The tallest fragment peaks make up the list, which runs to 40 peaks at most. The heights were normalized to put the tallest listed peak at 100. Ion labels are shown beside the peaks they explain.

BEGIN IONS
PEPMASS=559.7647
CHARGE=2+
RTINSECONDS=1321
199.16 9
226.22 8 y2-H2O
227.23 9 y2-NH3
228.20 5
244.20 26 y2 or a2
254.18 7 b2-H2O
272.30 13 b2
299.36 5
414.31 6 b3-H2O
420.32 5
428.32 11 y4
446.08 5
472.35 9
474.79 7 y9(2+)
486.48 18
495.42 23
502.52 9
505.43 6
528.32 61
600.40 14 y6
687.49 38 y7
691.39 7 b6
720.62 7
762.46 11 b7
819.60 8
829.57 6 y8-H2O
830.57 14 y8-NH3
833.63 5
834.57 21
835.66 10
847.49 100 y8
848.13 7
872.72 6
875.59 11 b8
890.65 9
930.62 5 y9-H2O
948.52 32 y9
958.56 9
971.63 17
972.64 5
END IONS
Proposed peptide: (cam)-ITC(cam)SGDALPK (favoured)
Observed mass: 1117.515 Da

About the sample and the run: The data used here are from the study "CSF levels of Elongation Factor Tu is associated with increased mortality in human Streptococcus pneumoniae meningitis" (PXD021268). Sampled organism(s): Homo sapiens. The sample: material: cerebrospinal fluid; clinical group: pneumococcal meningitis; time: hospital admission, before antibiotics. The enzyme used for digestion was trypsin. For these measurements the instrument was LTQ Orbitrap and fragmentation was done by CID. MS2 resolution: low (0.5 m/z tolerance).